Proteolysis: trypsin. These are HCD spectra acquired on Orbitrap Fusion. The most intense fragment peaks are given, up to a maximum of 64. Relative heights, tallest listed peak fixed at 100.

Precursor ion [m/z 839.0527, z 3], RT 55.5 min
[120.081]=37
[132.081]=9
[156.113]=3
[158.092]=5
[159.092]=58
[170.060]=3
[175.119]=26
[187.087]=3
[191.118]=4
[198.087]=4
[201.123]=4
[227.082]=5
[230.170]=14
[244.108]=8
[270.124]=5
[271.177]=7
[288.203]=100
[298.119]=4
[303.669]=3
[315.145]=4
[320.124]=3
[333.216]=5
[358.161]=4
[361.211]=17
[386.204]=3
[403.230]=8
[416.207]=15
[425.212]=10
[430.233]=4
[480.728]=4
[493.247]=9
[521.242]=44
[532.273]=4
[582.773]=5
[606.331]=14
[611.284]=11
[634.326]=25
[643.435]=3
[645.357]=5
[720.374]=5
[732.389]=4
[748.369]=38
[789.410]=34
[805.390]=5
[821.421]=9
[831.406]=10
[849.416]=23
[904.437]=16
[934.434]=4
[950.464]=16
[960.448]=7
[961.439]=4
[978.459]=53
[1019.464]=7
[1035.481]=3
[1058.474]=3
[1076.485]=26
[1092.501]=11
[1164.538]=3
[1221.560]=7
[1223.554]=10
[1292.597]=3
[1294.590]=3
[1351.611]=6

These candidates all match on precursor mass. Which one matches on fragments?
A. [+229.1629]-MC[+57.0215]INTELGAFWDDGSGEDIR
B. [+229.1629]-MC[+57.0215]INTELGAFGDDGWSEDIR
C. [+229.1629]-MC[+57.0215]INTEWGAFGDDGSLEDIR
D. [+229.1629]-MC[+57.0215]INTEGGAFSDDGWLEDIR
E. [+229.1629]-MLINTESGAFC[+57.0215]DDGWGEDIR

Option C. The b and y ion matches total 10 for A, 11 for B, 22 for C, 13 for D and 5 for E.

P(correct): 0.99
Interpreted peaks: immonium F = 120.081, y1-NH3 = 158.092, immonium W = 159.092, y1 = 175.119, int. SL = 201.123, intact tag = 230.170, int. WG = 244.108, y2-NH3 = 271.177, y2 = 288.203, int. WGA = 315.145, int. FGD = 320.124, a1 = 333.216, int. LED = 358.161, b1 = 361.211, y3-NH3 = 386.204, y3 = 403.230, a2 = 493.247, b2 = 521.242, y4 = 532.273, a3 = 606.331, b3 = 634.326, y5 = 645.357, a4 = 720.374, y6 = 732.389, b4 = 748.369, y7 = 789.410, a5 = 821.421, b5-H2O = 831.406, b5 = 849.416, y8 = 904.437, a6 = 950.464, b6-H2O = 960.448, b6-NH3 = 961.439, b6 = 978.459, y9 = 1019.464, y10-H2O = 1058.474, y10 = 1076.485, b7 = 1164.538, b8 = 1221.560, y11 = 1223.554, b9 = 1292.597, y12 = 1294.590, y13 = 1351.611